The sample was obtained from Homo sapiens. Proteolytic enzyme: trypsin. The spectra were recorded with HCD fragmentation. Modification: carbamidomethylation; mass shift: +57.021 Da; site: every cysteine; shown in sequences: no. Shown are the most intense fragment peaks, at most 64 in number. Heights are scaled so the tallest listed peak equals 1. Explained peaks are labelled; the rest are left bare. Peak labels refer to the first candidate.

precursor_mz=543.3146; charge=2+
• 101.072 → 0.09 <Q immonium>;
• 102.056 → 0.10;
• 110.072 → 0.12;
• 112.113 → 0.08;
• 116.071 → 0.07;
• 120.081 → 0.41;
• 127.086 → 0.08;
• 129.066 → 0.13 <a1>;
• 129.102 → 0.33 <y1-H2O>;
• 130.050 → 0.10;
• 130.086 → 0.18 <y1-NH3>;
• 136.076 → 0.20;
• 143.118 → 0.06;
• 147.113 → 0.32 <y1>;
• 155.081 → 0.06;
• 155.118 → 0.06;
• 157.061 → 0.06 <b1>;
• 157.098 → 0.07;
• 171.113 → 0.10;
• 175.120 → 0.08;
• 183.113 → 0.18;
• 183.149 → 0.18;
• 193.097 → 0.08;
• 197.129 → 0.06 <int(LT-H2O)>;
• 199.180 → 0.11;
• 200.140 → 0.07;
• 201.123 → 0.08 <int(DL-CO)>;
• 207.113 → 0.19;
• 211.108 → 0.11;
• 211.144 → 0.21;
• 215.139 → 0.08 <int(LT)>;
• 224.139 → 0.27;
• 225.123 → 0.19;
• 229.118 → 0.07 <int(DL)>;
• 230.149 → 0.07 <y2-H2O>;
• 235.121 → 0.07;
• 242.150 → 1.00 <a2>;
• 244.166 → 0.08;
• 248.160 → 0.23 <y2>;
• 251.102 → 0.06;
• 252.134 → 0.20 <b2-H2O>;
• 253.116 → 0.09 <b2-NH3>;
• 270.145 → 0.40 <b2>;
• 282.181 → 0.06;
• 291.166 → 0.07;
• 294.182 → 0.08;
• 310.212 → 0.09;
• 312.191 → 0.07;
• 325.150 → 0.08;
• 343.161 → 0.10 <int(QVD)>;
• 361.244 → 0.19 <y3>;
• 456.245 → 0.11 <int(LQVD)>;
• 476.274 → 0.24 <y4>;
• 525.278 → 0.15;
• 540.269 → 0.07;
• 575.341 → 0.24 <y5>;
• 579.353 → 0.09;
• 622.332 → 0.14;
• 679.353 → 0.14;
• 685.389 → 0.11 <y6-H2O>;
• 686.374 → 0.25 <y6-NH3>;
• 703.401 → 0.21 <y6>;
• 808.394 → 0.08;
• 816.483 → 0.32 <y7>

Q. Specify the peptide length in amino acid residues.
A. Residue count: 9.

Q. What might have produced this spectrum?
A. [Acetyl]-NLLQVDLTK [confident]

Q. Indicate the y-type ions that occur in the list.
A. y1, y2, y3, y4, y5, y6 and y7.

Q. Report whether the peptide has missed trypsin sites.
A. No site was missed.

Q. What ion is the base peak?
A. m/z 242.150 corresponds to a2, i.e. the first 2 residues (NL), charge 1+, minus CO.